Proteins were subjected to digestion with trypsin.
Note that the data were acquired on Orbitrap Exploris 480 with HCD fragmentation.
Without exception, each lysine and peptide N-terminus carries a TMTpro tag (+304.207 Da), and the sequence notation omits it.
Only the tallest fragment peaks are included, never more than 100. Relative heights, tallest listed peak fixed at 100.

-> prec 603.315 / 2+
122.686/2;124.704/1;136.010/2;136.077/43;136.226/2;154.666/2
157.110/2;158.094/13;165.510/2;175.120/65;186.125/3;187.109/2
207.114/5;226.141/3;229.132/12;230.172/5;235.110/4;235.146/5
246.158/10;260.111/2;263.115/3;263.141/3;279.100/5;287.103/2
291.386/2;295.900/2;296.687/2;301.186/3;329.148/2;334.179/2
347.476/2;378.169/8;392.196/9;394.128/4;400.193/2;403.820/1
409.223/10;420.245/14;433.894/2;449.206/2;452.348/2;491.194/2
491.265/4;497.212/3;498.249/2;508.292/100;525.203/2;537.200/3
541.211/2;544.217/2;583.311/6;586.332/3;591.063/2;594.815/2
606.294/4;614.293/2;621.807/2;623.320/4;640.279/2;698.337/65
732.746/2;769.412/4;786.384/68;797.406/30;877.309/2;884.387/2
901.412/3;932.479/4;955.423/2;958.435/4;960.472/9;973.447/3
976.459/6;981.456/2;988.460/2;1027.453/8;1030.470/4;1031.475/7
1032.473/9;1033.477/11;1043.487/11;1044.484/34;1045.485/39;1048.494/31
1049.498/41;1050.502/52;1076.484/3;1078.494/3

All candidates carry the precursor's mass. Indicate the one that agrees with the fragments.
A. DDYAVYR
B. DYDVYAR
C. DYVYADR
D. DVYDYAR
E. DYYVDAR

B - DYDVYAR. Looking at matched b and y ions, we get 5 for A, 11 for B, 5 for C, 7 for D and 7 for E.

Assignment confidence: 99%
Labelled peaks: 175.120 y1; 246.158 y2; 409.223 y3; 508.292 y4; 623.320 y5; 786.384 y6; 420.245 b1; 583.311 b2; 698.337 b3; 797.406 b4; 960.472 b5; 157.110 y1-H2O; 158.094 y1-NH3; 229.132 y2-NH3; 392.196 y3-NH3; 491.265 y4-NH3; 606.294 y5-NH3; 769.412 a4; 932.479 a5; 207.114 YA-CO internal; 235.110 YA internal; 235.146 VY-CO internal; 263.141 VY internal; 279.100 YD internal; 334.179 VYA internal; 378.169 YDV internal; 449.206 DVYA internal; 136.077 imm(Y)